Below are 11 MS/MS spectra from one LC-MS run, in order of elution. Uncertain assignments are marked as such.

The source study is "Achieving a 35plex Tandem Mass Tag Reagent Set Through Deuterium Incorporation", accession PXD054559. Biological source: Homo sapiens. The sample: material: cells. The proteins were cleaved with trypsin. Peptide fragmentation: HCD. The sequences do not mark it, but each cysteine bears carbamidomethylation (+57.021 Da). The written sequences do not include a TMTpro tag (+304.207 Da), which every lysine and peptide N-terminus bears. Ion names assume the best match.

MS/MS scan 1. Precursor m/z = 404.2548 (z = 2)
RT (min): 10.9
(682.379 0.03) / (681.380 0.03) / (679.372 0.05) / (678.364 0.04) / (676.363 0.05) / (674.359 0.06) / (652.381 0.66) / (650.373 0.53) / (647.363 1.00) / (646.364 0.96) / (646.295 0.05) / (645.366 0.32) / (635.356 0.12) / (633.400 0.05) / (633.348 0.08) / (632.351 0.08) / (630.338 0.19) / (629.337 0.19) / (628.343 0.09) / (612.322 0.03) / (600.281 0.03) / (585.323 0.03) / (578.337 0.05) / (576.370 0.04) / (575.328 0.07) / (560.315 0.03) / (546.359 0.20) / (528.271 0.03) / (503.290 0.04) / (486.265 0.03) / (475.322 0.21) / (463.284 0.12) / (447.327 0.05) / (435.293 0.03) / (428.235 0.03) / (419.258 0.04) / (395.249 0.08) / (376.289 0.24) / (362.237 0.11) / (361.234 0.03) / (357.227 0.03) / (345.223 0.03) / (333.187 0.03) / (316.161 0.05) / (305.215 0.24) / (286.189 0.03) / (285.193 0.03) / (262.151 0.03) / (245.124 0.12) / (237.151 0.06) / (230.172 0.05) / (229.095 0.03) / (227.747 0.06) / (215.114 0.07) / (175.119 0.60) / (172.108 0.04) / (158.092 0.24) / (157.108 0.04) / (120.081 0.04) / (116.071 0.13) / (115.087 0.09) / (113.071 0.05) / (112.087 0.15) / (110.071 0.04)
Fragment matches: none made
Putative peptide: none found

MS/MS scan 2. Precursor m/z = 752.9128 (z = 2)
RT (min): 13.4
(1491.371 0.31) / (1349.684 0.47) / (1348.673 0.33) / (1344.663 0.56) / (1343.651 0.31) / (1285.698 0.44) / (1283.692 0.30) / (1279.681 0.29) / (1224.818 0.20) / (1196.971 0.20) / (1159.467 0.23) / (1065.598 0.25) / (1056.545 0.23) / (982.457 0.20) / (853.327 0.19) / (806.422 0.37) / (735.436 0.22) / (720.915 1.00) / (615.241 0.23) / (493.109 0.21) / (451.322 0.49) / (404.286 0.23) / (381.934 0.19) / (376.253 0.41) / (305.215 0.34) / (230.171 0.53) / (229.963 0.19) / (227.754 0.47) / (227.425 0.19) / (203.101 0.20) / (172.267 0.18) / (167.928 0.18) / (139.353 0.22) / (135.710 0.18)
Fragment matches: none made
Putative peptide: unidentified

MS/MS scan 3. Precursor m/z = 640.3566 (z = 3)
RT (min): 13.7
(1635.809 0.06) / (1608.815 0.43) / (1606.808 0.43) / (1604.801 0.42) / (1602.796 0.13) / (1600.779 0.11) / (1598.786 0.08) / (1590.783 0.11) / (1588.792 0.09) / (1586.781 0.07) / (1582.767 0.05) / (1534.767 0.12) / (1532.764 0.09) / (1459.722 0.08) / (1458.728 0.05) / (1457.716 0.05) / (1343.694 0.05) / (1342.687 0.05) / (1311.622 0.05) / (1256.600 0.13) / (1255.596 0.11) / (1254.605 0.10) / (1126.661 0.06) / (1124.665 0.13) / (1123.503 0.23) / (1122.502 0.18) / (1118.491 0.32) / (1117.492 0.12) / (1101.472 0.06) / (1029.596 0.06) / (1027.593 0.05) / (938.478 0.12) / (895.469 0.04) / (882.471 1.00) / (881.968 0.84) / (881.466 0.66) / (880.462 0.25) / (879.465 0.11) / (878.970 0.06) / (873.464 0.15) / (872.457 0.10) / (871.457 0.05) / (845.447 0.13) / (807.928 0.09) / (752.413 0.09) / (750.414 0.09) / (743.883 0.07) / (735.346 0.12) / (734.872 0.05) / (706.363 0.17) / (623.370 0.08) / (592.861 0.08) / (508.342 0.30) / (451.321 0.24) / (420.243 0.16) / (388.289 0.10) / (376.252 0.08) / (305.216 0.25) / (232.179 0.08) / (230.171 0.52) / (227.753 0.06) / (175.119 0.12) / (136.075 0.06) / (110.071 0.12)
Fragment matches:
451.321  y(1)
508.342  y(2)
623.370  y(3)
752.413  y(4)
938.478  y(6)
750.414  y(8)²⁺
420.243  b(1)
706.363  b(7)²⁺
734.872  b(8)²⁺
305.216  intact tag
Putative peptide: DEKGEEDGK (0.98)
Mass error: +0.8 ppm
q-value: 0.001
From protein: High mobility group nucleosome-binding domain-containing protein 5 (HMGN5, P82970)
Protein's organism: Homo sapiens

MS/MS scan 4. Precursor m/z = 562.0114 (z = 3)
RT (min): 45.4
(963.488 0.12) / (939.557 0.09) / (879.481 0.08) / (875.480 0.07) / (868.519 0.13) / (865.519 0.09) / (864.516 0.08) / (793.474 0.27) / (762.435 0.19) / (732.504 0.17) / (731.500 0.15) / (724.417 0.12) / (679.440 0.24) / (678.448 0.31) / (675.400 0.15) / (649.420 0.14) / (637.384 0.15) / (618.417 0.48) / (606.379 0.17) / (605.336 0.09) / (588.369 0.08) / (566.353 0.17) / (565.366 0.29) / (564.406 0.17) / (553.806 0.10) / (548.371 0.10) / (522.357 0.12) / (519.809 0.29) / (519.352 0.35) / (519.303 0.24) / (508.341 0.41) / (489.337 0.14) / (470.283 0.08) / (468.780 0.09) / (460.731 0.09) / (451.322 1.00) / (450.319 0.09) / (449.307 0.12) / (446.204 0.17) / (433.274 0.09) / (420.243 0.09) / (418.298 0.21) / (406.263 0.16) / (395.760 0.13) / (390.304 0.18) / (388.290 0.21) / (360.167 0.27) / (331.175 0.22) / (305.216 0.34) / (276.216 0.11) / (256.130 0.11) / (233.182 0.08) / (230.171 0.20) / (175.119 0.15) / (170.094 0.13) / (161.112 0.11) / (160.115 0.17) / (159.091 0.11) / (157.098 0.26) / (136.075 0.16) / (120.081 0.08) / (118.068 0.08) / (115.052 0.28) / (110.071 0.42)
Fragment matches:
451.322  y(1)
508.341  y(2)
637.384  y(3)
724.417  y(4)
406.263  b(1)
519.352  b(2)
618.417  b(3)
731.500  b(4)
305.216  intact tag
Putative peptide: TLVLQTSEGK (0.95)
Mass error: +3.6 ppm
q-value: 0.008
From protein: Isoform 5 of E3 ubiquitin-protein ligase TRIM9 (TRIM9, Q9C026-5)
Protein's organism: Homo sapiens

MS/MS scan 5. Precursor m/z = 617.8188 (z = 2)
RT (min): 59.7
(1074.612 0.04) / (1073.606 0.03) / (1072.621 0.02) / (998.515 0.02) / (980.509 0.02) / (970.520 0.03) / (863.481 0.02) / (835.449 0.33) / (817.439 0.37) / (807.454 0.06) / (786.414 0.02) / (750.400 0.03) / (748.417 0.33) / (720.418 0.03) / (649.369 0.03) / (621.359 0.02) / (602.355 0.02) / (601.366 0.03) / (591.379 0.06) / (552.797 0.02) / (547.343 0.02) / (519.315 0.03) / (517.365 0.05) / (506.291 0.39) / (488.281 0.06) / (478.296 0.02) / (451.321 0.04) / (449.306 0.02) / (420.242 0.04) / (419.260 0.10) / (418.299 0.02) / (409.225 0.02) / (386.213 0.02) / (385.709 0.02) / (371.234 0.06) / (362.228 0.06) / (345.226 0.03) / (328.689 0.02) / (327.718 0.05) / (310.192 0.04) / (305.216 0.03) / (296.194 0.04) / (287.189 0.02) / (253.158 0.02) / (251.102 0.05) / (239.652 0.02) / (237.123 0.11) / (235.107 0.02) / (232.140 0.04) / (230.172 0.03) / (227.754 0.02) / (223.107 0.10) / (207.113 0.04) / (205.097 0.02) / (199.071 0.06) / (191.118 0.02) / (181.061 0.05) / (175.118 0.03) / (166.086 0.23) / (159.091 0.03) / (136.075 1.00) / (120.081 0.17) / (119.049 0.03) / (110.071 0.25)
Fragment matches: none made
Putative peptide: none found

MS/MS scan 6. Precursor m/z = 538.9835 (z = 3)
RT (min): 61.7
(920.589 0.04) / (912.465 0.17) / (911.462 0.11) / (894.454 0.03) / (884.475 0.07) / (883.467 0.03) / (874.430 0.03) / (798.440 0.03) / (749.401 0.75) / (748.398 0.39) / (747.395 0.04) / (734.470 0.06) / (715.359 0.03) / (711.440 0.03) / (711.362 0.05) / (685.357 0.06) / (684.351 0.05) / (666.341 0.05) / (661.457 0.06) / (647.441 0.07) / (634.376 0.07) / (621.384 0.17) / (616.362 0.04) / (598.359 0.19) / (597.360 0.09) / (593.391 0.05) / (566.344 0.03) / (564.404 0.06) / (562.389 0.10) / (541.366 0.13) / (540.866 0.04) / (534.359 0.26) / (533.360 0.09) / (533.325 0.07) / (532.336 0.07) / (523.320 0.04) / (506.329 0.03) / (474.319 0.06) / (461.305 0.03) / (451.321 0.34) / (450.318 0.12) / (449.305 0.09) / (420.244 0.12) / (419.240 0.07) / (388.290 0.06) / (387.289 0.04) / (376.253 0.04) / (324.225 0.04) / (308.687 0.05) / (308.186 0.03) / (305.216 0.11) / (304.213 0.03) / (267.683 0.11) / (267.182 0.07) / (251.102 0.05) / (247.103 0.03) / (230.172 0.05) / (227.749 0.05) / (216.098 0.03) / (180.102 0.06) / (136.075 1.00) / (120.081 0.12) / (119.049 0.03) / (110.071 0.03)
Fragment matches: none made
Putative peptide: no peptide assigned

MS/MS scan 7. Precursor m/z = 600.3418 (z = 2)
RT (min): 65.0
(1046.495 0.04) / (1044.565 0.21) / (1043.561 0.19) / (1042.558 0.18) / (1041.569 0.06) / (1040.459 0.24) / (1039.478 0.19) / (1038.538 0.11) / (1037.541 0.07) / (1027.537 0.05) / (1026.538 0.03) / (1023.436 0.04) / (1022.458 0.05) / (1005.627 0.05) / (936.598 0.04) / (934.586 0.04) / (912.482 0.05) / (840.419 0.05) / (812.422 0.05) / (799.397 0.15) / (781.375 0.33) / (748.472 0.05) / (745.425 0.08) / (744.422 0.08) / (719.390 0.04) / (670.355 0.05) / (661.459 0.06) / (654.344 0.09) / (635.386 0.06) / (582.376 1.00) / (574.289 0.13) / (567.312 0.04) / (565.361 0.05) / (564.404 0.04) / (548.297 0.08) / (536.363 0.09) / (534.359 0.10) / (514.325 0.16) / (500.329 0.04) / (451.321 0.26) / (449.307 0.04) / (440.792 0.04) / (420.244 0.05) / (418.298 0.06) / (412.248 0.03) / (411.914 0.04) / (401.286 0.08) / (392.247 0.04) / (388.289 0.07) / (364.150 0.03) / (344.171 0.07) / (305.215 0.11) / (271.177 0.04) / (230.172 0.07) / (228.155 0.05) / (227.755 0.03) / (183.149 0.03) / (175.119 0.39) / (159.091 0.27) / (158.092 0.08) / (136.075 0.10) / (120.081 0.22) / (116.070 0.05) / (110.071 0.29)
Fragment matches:
175.119  y(1)
401.286  y(3)
670.355  b(3)
799.397  b(4)
912.482  b(5)
158.092  y(1)-NH3
271.177  y(2)-NH3
120.081  imm. F
305.215  intact tag
Putative peptide: MSFEILR (0.50)

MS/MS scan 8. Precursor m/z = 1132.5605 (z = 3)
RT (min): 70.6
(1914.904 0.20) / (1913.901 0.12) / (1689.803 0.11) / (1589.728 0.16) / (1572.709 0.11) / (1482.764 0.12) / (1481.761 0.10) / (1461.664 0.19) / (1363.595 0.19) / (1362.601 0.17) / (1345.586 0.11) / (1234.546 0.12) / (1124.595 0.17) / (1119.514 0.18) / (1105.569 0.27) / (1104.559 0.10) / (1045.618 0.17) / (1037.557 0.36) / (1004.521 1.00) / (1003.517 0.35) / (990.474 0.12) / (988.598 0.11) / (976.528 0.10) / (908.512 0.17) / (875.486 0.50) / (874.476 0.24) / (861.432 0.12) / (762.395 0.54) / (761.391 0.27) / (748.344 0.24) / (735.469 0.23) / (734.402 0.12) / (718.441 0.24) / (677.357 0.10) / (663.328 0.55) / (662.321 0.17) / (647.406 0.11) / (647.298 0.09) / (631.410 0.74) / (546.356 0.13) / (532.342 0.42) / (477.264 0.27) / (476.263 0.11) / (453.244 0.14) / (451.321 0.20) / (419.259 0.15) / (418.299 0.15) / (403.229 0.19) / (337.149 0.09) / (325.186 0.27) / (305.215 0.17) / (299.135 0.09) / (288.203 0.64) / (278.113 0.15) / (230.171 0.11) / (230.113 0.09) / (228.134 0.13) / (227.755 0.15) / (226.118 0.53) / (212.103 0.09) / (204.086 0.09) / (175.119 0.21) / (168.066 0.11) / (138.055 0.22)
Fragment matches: none made
Putative peptide: no peptide assigned

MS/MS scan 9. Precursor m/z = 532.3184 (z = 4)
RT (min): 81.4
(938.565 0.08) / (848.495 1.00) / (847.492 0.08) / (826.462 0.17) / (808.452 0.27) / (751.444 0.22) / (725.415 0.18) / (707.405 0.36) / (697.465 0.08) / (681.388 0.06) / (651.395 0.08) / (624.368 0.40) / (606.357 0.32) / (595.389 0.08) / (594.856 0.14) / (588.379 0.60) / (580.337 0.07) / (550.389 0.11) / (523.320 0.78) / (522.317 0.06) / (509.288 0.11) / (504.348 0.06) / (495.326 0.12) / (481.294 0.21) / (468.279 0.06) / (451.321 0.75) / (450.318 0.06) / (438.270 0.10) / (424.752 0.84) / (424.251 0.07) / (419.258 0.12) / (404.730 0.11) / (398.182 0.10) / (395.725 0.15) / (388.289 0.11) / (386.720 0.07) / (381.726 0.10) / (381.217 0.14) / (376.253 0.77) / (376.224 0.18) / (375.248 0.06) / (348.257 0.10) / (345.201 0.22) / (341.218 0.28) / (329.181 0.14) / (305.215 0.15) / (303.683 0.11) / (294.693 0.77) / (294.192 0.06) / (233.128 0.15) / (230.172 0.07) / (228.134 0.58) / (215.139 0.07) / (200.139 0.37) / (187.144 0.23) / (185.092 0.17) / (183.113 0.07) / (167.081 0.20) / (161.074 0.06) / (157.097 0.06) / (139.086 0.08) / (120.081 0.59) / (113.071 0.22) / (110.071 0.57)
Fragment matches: none made
Putative peptide: unassigned
Several fragments fit a peptide of similar m/z: AFTTTLNLLPYHK, 4+, precursor 532.57. Ions: y(1) 451.321, b(2) 523.320, y(2) 588.379, b(3) 624.368, b(4) 725.415, y(3) 751.444, b(5) 826.462, y(4) 848.495

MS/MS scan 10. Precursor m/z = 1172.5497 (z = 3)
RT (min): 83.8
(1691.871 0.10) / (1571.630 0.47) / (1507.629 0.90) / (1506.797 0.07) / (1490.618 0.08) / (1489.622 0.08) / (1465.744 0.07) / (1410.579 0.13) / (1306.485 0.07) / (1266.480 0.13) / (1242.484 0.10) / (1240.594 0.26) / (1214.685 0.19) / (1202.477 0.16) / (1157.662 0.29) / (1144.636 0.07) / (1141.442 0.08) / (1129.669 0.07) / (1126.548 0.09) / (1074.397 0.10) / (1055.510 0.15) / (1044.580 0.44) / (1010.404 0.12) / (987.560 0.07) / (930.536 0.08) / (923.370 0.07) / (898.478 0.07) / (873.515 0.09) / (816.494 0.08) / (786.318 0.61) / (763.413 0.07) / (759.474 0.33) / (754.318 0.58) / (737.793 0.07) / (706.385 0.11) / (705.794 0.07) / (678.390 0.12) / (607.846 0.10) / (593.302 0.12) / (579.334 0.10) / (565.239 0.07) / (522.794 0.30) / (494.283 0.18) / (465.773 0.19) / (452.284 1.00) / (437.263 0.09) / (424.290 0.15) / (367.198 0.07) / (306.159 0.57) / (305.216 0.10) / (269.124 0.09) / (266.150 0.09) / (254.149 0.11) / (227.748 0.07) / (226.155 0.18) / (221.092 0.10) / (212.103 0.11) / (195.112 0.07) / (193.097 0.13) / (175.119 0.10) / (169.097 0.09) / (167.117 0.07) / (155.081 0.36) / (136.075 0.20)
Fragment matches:
175.119  y(1)
306.159  y(2)
565.239  y(5)
1074.397  y(10)
1306.485  y(12)
737.793  y(14)²⁺
1571.630  y(15)
786.318  y(15)²⁺
452.284  b(1)
759.474  b(4)
816.494  b(5)
873.515  b(6)
930.536  b(7)
987.560  b(8)
1044.580  b(9)
1157.662  b(10)
1214.685  b(11)
1506.797  b(13)
1691.871  b(15)
923.370  y(9)-CH4SO
1010.404  y(10)-CH4SO
1141.442  y(11)-CH4SO
1242.484  y(12)-CH4SO
1410.579  y(14)-CH4SO
705.794  y(14)-CH4SO²⁺
1507.629  y(15)-CH4SO
754.318  y(15)-CH4SO²⁺
424.290  a(1)
1129.669  a(10)
155.081  internal-PG
167.117  internal-PP-CO
169.097  internal-PA
193.097  internal-GY-CO
195.112  internal-PP
212.103  internal-NP
221.092  internal-GY
254.149  internal-PGV
266.150  internal-PPA
269.124  internal-NPG
367.198  internal-PPAT
136.075  imm. Y
305.216  intact tag
Putative peptide: FPPLGGGGGIGYEANPGVPPATMSGSMM[Oxidation]GSDMR (0.50) / FPPLGGGGGIGYEANPGVPPATMSGSM[Oxidation]MGSDMR (0.45)
Same sequence; the site is what is uncertain.
From protein: Splicing factor, proline- and glutamine-rich (SFPQ, P23246)
Protein's organism: Homo sapiens

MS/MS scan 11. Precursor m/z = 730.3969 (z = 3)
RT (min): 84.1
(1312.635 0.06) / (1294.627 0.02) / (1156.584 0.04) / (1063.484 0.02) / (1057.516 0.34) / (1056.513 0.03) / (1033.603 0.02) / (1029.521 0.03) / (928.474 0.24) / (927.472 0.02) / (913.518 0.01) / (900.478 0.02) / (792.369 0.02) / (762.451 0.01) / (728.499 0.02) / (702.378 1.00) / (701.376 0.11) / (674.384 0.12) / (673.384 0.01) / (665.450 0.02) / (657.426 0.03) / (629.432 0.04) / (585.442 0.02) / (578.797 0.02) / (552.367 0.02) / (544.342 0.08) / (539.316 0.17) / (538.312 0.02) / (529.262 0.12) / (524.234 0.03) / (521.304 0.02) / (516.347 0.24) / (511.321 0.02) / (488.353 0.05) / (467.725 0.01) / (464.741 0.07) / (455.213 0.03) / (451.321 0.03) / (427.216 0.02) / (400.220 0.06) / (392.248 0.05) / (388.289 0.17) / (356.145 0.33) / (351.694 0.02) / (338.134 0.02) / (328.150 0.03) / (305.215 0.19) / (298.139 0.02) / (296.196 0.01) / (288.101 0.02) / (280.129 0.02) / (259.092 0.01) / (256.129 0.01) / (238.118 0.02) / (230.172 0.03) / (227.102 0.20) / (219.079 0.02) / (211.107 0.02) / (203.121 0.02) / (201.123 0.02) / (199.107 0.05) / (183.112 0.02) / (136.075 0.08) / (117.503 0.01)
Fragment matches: none made
Putative peptide: not identified